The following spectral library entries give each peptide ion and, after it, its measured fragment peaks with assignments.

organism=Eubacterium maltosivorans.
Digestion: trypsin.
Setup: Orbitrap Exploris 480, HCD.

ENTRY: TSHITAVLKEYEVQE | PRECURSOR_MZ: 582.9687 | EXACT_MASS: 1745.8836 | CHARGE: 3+
m/z (Th)|I|assignment
101.071|58.9|immonium Q
102.055|31.5|immonium E
110.071|23.5|immonium H
129.102|22.9|
130.050|42.6|y_1-H2O
136.076|19.8|immonium Y
148.060|100.0|y_1
148.074|8.8|
195.112|11.1|
241.081|40.8|
258.108|51.4|y_2-H2O
259.091|60.3|y_2-NH3
265.119|12.6|internal EY-CO
276.118|16.8|y_2
293.113|16.6|internal EY
308.135|18.4|b_3-H2O
326.145|55.5|b_3
422.154|13.6|internal EYE
439.229|40.2|b_4
531.797|9.4|b_10-H2O(2+)
532.305|13.9|
540.275|19.9|b_5
540.803|18.1|b_10(2+)
550.253|14.0|internal KEYE
593.302|22.3|b_6-H2O
608.337|10.0|
611.313|44.4|b_6
622.335|19.7|b_11(2+)
649.325|12.7|
663.331|15.5|
672.861|14.8|
677.851|8.9|b_12-H2O(2+)
686.858|40.8|b_12(2+)
710.383|66.6|b_7
722.404|9.0|
736.393|9.7|b_13(2+)
762.396|13.3|
805.449|15.4|b_8-H2O
823.463|53.5|b_8
1062.601|8.7|b_10-H2O
$$$$
Posterior probability: 0.99

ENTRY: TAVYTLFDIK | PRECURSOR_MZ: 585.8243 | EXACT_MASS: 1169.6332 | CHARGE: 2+
m/z (Th)|I|assignment
108.587|11.0|
136.077|11.1|immonium Y
145.097|70.5|a_2
147.113|14.2|y_1
173.091|100.0|b_2
235.144|27.5|
260.196|18.2|y_2
272.159|13.0|b_3
477.242|11.0|
522.291|20.5|y_4
635.375|21.9|y_5
640.293|11.7|
736.422|52.7|y_6
848.632|12.2|
899.481|87.0|y_7
998.556|37.5|y_8
999.576|20.1|
$$$$
Posterior probability: 0.99

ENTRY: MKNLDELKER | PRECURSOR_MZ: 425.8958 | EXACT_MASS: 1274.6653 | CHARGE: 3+
m/z (Th)|I|assignment
104.053|44.6|immonium M
113.106|5.9|
129.102|100.0|
175.119|14.4|y_1
200.140|20.8|internal NL-CO
204.828|5.4|
228.134|6.3|internal NL
260.144|6.8|b_2
273.176|19.1|y_4(2+)
304.161|12.9|y_2
328.689|9.2|y_5-H2O(2+)
337.689|8.5|y_5(2+)
376.539|6.7|
376.875|7.8|
382.216|12.8|y_9(3+)
395.208|7.7|y_6(2+)
432.256|21.5|y_3
451.753|17.0|y_7(2+)
456.746|12.5|
500.260|9.2|y_8-NH3(2+)
508.773|46.1|y_8(2+)
545.340|15.5|y_4
564.310|12.4|y_9-NH3(2+)
572.818|53.4|y_9(2+)
674.382|20.0|y_5
789.402|41.7|y_6
902.498|11.2|y_7
1016.527|11.7|y_8
1241.949|6.1|
$$$$
Posterior probability: 0.99